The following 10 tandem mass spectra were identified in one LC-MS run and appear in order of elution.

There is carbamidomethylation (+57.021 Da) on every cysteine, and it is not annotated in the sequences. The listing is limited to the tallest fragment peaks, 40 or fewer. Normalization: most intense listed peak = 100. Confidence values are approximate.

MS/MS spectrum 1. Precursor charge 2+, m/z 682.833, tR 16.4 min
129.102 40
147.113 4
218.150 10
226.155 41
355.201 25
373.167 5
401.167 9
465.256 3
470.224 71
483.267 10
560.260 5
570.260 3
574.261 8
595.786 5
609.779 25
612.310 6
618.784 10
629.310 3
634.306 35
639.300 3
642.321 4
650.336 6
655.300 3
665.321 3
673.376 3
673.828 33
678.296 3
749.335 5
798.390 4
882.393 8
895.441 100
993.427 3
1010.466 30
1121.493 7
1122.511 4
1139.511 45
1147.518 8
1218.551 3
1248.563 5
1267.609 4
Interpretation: PKEDPWEQHAK [99%]
Modified residues: none | Elemental formula: C61H89N17O19 | Calculated mass: 1363.6521 Da | Backbone bonds with an ion: 10 of 10 | Neutral mass: 1363.651 Da
Fragment ions:
129.102 y1-H2O
147.113 y1
218.150 y2
226.155 b2
355.201 b3
465.256 y4-H2O
470.224 b4
483.267 y4
570.260 y9 2+
574.261 b9 2+
609.779 b10 2+
612.310 y5
634.306 y10 2+
673.828 precursor-H2O 2+
678.296 internal PWEQH
749.335 internal PWEQHA
798.390 y6
882.393 b7
895.441 y7
993.427 b8-NH3
1010.466 b8
1121.493 y9-H2O
1139.511 y9
1147.518 b9
1218.551 b10
1267.609 y10

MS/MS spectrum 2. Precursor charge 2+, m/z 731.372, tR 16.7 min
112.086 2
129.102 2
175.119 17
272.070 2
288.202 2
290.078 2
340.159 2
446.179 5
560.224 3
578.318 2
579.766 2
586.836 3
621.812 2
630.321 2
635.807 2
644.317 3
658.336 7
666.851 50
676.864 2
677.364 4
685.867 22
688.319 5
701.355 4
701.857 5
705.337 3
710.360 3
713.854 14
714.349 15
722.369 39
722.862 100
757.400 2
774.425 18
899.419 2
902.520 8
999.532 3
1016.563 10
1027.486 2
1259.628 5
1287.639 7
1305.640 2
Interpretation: ECRNKPNQFIR [99%]
Modified residues: only the fixed ones | Elemental formula: C61H100N22O18S | Calculated mass: 1460.7307 Da | Backbone bonds with an ion: 8 of 10 | Neutral mass: 1460.729 Da
Fragment ions:
112.086 immonium R-NH3
175.119 y1
272.070 b2-H2O
288.202 y2
290.078 b2
340.159 internal PNQ
446.179 b3
560.224 b4
578.318 y9-NH3 2+
586.836 y9 2+
635.807 b10-NH3 2+
644.317 b10 2+
658.336 y10-NH3 2+
666.851 y10 2+
688.319 b5
722.369 precursor-H2O 2+
722.862 precursor-NH3 2+
757.400 y6-NH3
774.425 y6
899.419 b7
902.520 y7
999.532 y8-NH3
1016.563 y8

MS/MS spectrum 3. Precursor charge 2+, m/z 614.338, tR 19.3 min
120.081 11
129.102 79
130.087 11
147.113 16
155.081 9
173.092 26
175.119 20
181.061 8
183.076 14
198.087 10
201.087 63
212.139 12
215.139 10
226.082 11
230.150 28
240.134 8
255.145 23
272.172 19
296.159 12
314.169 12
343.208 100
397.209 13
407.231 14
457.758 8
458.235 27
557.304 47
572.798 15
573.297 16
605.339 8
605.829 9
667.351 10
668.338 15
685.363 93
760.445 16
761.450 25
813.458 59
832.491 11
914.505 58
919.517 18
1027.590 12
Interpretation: EALTKQVDAPR [99%]
Modified residues: none | Elemental formula: C52H90N16O18 | Calculated mass: 1226.6619 Da | Backbone bonds with an ion: 9 of 10 | Neutral mass: 1226.661 Da
Fragment ions:
173.092 a2
175.119 y1
183.076 b2-H2O
201.087 b2
212.139 internal TK-H2O
215.139 internal LT
230.150 internal TK
255.145 y2-NH3
272.172 y2
296.159 b3-H2O
314.169 b3
343.208 y3
397.209 b4-H2O
407.231 y7 2+
457.758 y8 2+
458.235 y4
557.304 y5
605.339 precursor-H2O 2+
605.829 precursor-NH3 2+
667.351 y6-H2O
668.338 y6-NH3
685.363 y6
813.458 y7
914.505 y8
1027.590 y9

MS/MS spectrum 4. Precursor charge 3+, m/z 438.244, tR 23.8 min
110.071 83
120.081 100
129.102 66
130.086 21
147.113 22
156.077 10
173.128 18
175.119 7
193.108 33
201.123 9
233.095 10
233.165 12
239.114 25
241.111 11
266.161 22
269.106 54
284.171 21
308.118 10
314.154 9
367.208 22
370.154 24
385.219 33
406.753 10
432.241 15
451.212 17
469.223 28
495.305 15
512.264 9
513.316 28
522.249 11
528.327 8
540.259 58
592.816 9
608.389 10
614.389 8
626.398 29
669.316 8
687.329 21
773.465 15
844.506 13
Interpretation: HMTVAFLKTHK [99%]
Modified residues: none | Elemental formula: C60H97N17O14S | Calculated mass: 1311.7122 Da | Backbone bonds with an ion: 9 of 10 | Neutral mass: 1311.710 Da
Fragment ions:
110.071 immonium H
120.081 immonium F
129.102 y1-H2O
130.086 y1-NH3
147.113 y1
173.128 internal TV-CO
201.123 internal TV
233.095 internal MT
239.114 internal TH
241.111 a2
266.161 y2-H2O
269.106 b2
284.171 y2
367.208 y3-H2O
370.154 b3
385.219 y3
432.241 precursor-H2O 3+
451.212 b4-H2O
469.223 b4
495.305 y4-H2O
512.264 a5
513.316 y4
522.249 b5-H2O
540.259 b5
608.389 y5-H2O
626.398 y5
669.316 b6-H2O
687.329 b6
773.465 y6
844.506 y7

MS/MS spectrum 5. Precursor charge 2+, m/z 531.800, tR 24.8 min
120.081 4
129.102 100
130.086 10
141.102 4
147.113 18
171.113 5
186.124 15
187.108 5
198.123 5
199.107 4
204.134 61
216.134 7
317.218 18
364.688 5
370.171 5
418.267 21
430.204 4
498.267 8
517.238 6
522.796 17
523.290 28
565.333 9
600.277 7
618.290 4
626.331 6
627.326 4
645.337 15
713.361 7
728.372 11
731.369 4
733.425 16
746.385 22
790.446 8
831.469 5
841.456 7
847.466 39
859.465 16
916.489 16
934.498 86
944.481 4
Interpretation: KSGGPAFTIGK [99%]
Modified residues: none | Elemental formula: C48H79N13O14 | Calculated mass: 1061.5869 Da | Backbone bonds with an ion: 9 of 10 | Neutral mass: 1061.585 Da
Fragment ions:
120.081 immonium F
129.102 y1-H2O
130.086 y1-NH3
147.113 y1
171.113 internal IG
186.124 y2-H2O
187.108 y2-NH3
198.123 b2-H2O
199.107 b2-NH3
204.134 y2
216.134 b2
317.218 y3
364.688 b8-H2O 2+
418.267 y4
498.267 b6
522.796 precursor-H2O 2+
523.290 precursor-NH3 2+
565.333 y5
627.326 b7-H2O
645.337 b7
728.372 b8-H2O
733.425 y7
746.385 b8
790.446 y8
831.469 a9
841.456 b9-H2O
847.466 y9
859.465 b9
916.489 b10
934.498 y10

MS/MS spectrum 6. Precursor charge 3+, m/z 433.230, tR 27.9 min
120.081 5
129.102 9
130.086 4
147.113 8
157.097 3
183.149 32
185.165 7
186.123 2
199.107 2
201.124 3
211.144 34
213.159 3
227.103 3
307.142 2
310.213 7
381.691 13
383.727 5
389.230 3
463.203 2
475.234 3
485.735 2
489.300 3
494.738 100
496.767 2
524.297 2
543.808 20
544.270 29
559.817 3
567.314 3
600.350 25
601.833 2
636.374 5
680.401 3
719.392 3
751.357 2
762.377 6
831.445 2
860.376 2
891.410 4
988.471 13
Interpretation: PLVPEMRPACK [99%]
Modified residues: only the fixed ones | Elemental formula: C56H96N16O15S2 | Calculated mass: 1296.6682 Da | Backbone bonds with an ion: 7 of 10 | Neutral mass: 1296.668 Da
Fragment ions:
129.102 y1-H2O
130.086 y1-NH3
147.113 y1
183.149 a2
185.165 internal LV-CO
199.107 internal PE-CO
211.144 b2
213.159 internal LV
227.103 internal PE
307.142 y2
310.213 b3
381.691 y6 2+
475.234 y4
485.735 y8-H2O 2+
494.738 y8 2+
544.270 y9 2+
762.377 y6
891.410 y7
988.471 y8

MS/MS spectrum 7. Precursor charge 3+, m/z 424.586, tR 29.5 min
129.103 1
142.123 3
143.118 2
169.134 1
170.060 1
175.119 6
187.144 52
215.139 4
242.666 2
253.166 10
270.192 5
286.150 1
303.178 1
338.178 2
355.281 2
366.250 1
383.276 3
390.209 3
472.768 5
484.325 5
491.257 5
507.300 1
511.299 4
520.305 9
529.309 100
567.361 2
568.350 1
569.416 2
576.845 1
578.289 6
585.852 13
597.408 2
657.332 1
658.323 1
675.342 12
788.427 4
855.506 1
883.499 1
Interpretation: TILRIPSTSQR [99%]
Modified residues: none | Elemental formula: C54H98N18O17 | Calculated mass: 1270.7357 Da | Backbone bonds with an ion: 10 of 10 | Neutral mass: 1270.736 Da
Fragment ions:
175.119 y1
187.144 a2
215.139 b2
242.666 b4 2+
270.192 internal LR
286.150 y2-NH3
303.178 y2
338.178 y6 2+
383.276 internal ILR
390.209 y3
472.768 y8 2+
484.325 b4
491.257 y4
520.305 y9-H2O 2+
529.309 y9 2+
569.416 a5
576.845 y10-H2O 2+
578.289 y5
585.852 y10 2+
597.408 b5
657.332 y6-H2O
675.342 y6
788.427 y7

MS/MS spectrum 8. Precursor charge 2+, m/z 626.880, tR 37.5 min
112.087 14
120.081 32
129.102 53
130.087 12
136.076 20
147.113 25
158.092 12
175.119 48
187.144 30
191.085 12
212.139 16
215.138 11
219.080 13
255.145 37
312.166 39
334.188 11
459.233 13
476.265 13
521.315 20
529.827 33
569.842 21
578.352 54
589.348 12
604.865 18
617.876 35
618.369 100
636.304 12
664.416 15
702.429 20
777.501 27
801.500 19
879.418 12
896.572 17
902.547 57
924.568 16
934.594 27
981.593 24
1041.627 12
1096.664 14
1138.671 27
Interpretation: PPRTVLLFGPR [99%]
Modified residues: none | Elemental formula: C59H97N17O13 | Calculated mass: 1251.7452 Da | Backbone bonds with an ion: 10 of 10 | Neutral mass: 1251.745 Da
Fragment ions:
112.087 immonium R-NH3
120.081 immonium F
158.092 y1-NH3
175.119 y1
255.145 y2-NH3
312.166 y3-NH3
334.188 b3-NH3
459.233 y4-NH3
476.265 y4
521.315 y9-NH3 2+
529.827 y9 2+
569.842 y10-NH3 2+
578.352 y10 2+
589.348 y5
617.876 precursor-H2O 2+
618.369 precursor-NH3 2+
664.416 b6
702.429 y6
777.501 b7
801.500 y7
896.572 a8
902.547 y8
924.568 b8
981.593 b9
1041.627 y9-NH3
1138.671 y10-NH3

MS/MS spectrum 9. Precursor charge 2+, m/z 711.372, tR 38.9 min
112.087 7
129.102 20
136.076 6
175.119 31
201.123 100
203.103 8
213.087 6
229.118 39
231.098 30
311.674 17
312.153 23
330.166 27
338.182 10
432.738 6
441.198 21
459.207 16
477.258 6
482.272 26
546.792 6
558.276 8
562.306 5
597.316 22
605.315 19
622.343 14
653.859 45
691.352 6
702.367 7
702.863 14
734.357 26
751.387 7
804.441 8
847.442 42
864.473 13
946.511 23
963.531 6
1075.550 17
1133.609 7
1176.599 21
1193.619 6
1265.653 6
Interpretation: DITEVLEQRYR [99%]
Modified residues: none | Elemental formula: C61H100N18O21 | Calculated mass: 1420.7310 Da | Backbone bonds with an ion: 9 of 10 | Neutral mass: 1420.729 Da
Fragment ions:
112.087 immonium R-NH3
136.076 immonium Y
175.119 y1
201.123 a2
203.103 internal TE-CO
213.087 internal TE-H2O
229.118 b2
231.098 internal TE
312.153 b3-H2O
330.166 b3
338.182 y2
432.738 y6 2+
441.198 b4-H2O
459.207 b4
477.258 y3-NH3
482.272 y7 2+
546.792 y8 2+
558.276 b5
597.316 y9 2+
605.315 y4-NH3
622.343 y4
653.859 y10 2+
702.367 precursor-H2O 2+
702.863 precursor-NH3 2+
734.357 y5-NH3
751.387 y5
847.442 y6-NH3
864.473 y6
946.511 y7-NH3
963.531 y7
1075.550 y8-NH3
1176.599 y9-NH3
1193.619 y9

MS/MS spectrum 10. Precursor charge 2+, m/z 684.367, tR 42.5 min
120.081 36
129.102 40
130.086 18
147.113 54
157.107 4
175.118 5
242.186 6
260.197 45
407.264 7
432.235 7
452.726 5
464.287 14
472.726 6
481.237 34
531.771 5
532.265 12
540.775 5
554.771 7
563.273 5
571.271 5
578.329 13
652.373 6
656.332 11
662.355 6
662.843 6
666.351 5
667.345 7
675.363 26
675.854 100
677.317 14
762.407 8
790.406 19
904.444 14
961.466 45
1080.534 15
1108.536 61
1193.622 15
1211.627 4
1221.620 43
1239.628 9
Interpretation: RFQMNINGFLK [99%]
Modified residues: none | Elemental formula: C62H98N18O15S | Calculated mass: 1366.7180 Da | Backbone bonds with an ion: 9 of 10 | Neutral mass: 1366.719 Da
Fragment ions:
120.081 immonium F
129.102 y1-H2O
130.086 y1-NH3
147.113 y1
242.186 y2-H2O
260.197 y2
407.264 y3
432.235 b3
452.726 b7 2+
464.287 y4
472.726 b8-NH3 2+
481.237 b8 2+
554.771 b9 2+
563.273 b4
578.329 y5
675.363 precursor-H2O 2+
675.854 precursor-NH3 2+
677.317 b5
762.407 a6
790.406 b6
904.444 b7
961.466 b8
1080.534 a9
1108.536 b9
1193.622 a10
1211.627 y10
1221.620 b10

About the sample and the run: Sample conditions: run type: standard. Peptide fragmentation: HCD. Origin: chemical peptide synthesis.